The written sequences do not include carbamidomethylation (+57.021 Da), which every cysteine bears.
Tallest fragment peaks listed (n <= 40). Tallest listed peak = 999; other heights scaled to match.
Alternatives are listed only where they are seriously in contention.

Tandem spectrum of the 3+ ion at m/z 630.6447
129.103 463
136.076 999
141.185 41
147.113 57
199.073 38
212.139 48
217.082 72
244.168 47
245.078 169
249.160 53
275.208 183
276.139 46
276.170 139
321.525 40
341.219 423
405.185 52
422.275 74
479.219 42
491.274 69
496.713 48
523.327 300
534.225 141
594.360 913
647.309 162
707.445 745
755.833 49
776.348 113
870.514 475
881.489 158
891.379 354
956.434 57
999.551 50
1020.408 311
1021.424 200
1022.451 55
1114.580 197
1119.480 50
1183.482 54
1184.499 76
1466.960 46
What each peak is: 136.076 Imm-Y, 594.360 y5, 707.445 y6, 870.514 y7, 129.103 y1-H2O, 891.379 b7, 1020.408 b8, 523.327 y4, 1114.580 y9, 275.208 y2, 245.078 internal-ED, 647.309 b5, 534.225 b4, 276.170 internal-FK, 776.348 b6, 422.275 y3, 217.082 internal-ED-CO, 491.274 y8-H2O^2, 147.113 y1, 1183.482 b9, 405.185 b3, 1119.480 b9-CH4SO, 999.551 y8, 212.139 b2-CH4SO, 276.139 b2
Top hit: M[Oxidation]KEELEDEYLATFKK (firm, 99%)
Mods: oxidation on M1; Elemental formula: C84H132N18O29S; Monoisotopic mass: 1888.9128 Da; Error: -0.3 ppm; Explained intensity: 82%; Backbone bonds with an ion: 13 of 14

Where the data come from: The study's record names Spodoptera frugiperda and Trichoplusia ni. Experimental condition: strain: High Five; material: cells; extract: tryptic peptides, high pH reversed-phase prefractionated; method: MaxQuant Andromeda peak list, HCD FTMS. The proteins underwent trypsin digestion. Fragment m/z values are singly charged equivalents where a charge could be assigned, and as recorded otherwise.